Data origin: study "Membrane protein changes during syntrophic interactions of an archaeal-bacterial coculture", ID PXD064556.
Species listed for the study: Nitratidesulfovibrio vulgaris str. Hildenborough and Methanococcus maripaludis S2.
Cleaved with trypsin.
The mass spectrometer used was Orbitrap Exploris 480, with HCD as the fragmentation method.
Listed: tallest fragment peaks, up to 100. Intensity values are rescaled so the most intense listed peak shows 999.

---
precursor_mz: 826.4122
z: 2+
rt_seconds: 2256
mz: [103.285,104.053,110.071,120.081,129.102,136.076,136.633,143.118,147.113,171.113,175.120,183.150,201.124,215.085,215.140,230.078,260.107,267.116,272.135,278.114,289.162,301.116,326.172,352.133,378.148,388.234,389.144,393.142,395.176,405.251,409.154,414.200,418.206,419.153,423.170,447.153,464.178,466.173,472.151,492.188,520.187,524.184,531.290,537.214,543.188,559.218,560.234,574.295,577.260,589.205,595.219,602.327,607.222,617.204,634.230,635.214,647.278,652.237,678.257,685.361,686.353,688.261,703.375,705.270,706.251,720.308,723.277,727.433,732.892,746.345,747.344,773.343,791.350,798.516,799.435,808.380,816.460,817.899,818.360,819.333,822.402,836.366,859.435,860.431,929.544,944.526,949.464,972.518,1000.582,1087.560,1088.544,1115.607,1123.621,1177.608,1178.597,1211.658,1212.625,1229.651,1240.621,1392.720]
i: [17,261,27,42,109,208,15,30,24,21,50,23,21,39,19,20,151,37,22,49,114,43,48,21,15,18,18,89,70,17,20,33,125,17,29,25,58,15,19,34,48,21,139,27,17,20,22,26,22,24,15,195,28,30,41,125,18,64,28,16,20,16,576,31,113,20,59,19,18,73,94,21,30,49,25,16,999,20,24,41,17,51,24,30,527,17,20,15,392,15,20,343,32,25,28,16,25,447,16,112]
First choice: AGMYNDAIITALENR (prob. 99%)
Modified residues: none | Calculated mass: 1650.8036 Da | Precursor mass error: +3.8 ppm | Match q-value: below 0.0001 | Organism: Methanococcus maripaludis | Precursor neutral mass: 1650.810 Da
Ions assigned: 104.053 -> imm. M; 136.076 -> imm. Y; 175.120 -> y1+; 215.140 -> int(IT); 230.078 -> int(ND); 260.107 -> b3+; 272.135 -> y2-NH3+; 278.114 -> int(YN); 289.162 -> y2+; 301.116 -> int(NDA); 352.133 -> int(GMY); 393.142 -> int(YND); 395.176 -> a4+; 409.154 -> int(MYN); 414.200 -> int(NDAI); 418.206 -> y3+; 423.170 -> b4+; 464.178 -> int(YNDA); 520.187 -> b5-NH3+; 524.184 -> int(MYND); 531.290 -> y4+; 537.214 -> b5+; 602.327 -> y5+; 634.230 -> b6-H2O+; 635.214 -> b6-NH3+; 652.237 -> b6+; 685.361 -> y6-H2O+; 686.353 -> y6-NH3+; 703.375 -> y6+; 705.270 -> b7-H2O+; 706.251 -> b7-NH3+; 723.277 -> b7+; 799.435 -> y7-NH3+; 816.460 -> y7+; 817.899 -> precursor-NH3++; 818.360 -> b8-H2O+; 819.333 -> b8-NH3+; 836.366 -> b8+; 929.544 -> y8+; 1000.582 -> y9+; 1115.607 -> y10+; 1212.625 -> y11-NH3+; 1229.651 -> y11+; 1392.720 -> y12+
Probably co-isolated: KYLPDTSGISNPLDLIGDADVNR [z=3] - 388.234 -> y3+; 405.251 -> b3+; 574.295 -> y5+; 746.345 -> y7+; 859.435 -> y8+; 972.518 -> y9+